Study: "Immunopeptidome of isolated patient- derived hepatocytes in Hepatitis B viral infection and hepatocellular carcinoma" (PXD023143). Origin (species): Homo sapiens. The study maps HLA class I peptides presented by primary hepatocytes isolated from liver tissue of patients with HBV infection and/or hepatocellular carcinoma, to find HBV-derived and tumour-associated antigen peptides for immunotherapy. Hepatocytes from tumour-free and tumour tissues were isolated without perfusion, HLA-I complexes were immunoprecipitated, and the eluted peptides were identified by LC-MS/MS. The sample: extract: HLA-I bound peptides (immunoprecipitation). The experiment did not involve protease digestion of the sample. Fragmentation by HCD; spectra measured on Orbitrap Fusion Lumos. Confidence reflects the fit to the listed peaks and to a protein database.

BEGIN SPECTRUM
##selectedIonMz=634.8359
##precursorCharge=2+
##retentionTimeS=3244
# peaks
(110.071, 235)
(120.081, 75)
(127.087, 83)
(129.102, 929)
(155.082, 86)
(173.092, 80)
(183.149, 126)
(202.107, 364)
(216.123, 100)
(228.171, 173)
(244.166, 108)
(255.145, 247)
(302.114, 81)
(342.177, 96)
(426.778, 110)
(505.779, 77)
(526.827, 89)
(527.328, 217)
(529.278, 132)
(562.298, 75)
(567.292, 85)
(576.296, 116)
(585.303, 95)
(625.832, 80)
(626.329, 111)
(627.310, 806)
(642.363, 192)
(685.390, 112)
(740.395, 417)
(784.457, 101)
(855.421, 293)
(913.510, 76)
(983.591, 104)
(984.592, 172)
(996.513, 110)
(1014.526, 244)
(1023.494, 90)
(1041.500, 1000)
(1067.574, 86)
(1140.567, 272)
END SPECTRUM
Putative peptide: KVWDLPSTSHV
Conf.: 99%
Modifications: none
Precursor error: +0.9 ppm
Bond coverage: 8 of 10
Protein: T-cell immunoglobulin and mucin domain-containing protein 4 (TIMD4, Q96H15)
Location: 256-266
Protein's organism: Homo sapiens
Measured neutral mass: 1267.657 Da
Annotated peaks: y2 (255.145); y3 (342.177); y6 (627.310); y7 (740.395); y8 (855.421); y9 (1041.500); y10 (1140.567); b2 (228.171); b4 (529.278); b5 (642.363); b9 (1014.526); b10++ (576.296); y9-H2O (1023.494); b9-H2O (996.513); b10-H2O++ (567.292); precursor-H2O++ (625.832); int WD (302.114); Imm-H (110.071); precursor-H2O++ 13C (626.329)